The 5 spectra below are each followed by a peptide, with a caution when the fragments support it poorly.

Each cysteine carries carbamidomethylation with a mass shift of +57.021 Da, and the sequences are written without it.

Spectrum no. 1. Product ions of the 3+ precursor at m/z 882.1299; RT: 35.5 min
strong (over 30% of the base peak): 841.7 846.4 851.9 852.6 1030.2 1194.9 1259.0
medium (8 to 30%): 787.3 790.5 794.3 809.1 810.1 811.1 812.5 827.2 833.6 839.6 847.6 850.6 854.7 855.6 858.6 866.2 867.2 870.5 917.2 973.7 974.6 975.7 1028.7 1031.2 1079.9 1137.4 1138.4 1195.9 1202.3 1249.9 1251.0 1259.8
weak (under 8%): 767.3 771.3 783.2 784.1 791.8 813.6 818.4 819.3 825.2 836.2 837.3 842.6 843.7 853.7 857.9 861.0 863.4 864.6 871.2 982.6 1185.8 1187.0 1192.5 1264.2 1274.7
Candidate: KQDDVLLTDTTFRDAHQSLLATR, probability 0.99
Modified residues: none
Chemical formula: C113H186N34O39
Calculated monoisotopic mass: 2643.3616 Da
Bond coverage: 8 of 22
Organism: Staphylococcus aureus
Precursor neutral mass: 2643.368 Da
Fragment matches:
  794.3 b7-H2O
  809.1 y14^2
  812.5 b7
  813.6 b7 iso1
  917.2 y16^2
  973.7 y17^2
  1030.2 y18^2
  1079.9 y19^2
  1137.4 y20^2
  1194.9 y21^2
  1259.0 y22^2

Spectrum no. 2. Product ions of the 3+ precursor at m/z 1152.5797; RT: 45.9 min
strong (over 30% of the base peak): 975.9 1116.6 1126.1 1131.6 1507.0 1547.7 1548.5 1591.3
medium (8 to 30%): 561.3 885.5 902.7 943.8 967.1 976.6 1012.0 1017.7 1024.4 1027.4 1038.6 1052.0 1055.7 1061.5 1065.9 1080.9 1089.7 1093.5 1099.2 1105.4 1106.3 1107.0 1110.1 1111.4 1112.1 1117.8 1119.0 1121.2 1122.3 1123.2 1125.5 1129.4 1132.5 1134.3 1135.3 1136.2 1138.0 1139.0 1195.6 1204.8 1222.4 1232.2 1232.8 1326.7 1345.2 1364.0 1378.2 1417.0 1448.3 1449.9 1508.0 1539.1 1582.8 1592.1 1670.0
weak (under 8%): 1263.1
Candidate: M(+15.99)KSPFYSHLITLTNHYPFTLDEKDATIEK, probability 0.90
Modified residues: oxidation on M1
Chemical formula: C158H239N37O48S
Calculated monoisotopic mass: 3454.7119 Da
Bond coverage: 8 of 28
Organism: Staphylococcus aureus
Precursor neutral mass: 3454.717 Da
Fragment matches:
  561.3 y5
  975.9 b16^2
  1024.4 b17^2
  1119.0 y19^2
  1204.8 b20^2
  1326.7 b22^2
  1448.3 b24^2
  1507.0 y13
  1508.0 y13 iso1
  1547.7 y26^2
  1591.3 y27^2 or b27^2
  1670.0 y14

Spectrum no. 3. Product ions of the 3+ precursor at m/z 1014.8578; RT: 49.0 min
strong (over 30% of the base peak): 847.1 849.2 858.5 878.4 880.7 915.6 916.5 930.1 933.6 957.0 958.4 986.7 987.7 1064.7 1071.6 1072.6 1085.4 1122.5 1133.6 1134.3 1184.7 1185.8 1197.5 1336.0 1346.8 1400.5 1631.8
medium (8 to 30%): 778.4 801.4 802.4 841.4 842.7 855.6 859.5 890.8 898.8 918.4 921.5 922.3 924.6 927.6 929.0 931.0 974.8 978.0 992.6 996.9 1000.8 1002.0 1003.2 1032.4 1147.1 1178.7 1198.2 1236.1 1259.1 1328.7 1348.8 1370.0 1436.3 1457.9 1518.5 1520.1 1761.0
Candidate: MLEFEQGFNHLATLKVIGVGGGGNNAVNR, probability 0.90
Modified residues: none
Chemical formula: C133H212N40O40S
Calculated monoisotopic mass: 3041.5505 Da
Bond coverage: 15 of 28
Precursor neutral mass: 3041.552 Da
Fragment matches:
  778.4 b6
  801.4 y8
  849.2 y18^2
  858.5 y9
  859.5 y9 iso1
  880.7 b15^2
  890.8 y26^3
  915.6 y10
  930.1 b16^2
  933.6 y27^3
  957.0 b28^3
  986.7 b17^2
  1064.7 b19^2
  1071.6 y12
  1072.6 y12 iso1
  1178.7 b23^2
  1184.7 y13
  1185.8 y13 iso1
  1197.5 y24^2
  1236.1 b24^2
  1346.8 b11
  1631.8 b14

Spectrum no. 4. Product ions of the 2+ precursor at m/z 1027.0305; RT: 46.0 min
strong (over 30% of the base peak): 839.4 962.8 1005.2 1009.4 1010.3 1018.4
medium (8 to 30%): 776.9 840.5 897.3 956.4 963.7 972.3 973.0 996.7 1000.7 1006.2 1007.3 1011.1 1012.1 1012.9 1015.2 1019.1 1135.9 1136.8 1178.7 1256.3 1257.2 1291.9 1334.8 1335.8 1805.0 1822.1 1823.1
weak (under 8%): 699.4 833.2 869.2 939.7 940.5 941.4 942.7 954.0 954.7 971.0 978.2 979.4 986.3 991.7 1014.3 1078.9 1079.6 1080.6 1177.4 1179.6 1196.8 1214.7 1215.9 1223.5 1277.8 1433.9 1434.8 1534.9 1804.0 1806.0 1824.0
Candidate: EMGALTVGVVTRPFSFEGR, probability 0.90
Modified residues: none
Chemical formula: C91H145N25O27S
Calculated monoisotopic mass: 2052.0462 Da
Bond coverage: 6 of 18
Precursor neutral mass: 2052.046 Da
Fragment matches:
  776.9 y14^2
  833.2 y15^2
  839.4 y7
  840.5 y7 iso1
  897.3 y17^2
  962.8 y18^2
  1018.4 parent-H2O^2
  1178.7 y10-NH3
  1179.6 y10-NH3 iso1
  1196.8 b12-H2O
  1214.7 b12
  1215.9 b12 iso1
  1277.8 y11-NH3
  1334.8 y12-NH3
  1534.9 y14-NH3
  1804.0 b17-H2O
  1805.0 b17-NH3
  1806.0 b17-NH3 iso1
  1822.1 b17
  1823.1 b17 iso1

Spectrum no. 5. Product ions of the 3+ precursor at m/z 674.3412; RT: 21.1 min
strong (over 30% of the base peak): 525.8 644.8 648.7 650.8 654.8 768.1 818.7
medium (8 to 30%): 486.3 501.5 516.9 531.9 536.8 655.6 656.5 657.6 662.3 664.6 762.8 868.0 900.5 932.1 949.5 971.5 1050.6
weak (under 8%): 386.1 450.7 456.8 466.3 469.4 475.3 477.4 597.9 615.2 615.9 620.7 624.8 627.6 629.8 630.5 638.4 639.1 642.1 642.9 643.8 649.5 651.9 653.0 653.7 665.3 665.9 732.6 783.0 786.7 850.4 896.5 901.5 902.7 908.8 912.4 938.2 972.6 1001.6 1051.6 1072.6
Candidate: unassigned
Precursor neutral mass: 2020.002 Da

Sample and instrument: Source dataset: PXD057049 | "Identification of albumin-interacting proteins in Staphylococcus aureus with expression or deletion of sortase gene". Sample from Staphylococcus aureus. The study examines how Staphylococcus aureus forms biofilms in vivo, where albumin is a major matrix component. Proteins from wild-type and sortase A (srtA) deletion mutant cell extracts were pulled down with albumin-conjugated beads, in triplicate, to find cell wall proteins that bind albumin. Sample conditions: genotype: wild type; treatment: albumin bait; extract: albumin pull-down. enzyme=trypsin. The fragmentation method was CID, and the measurements were made on LTQ Orbitrap Elite. Fragment m/z values are accurate only to about 0.5.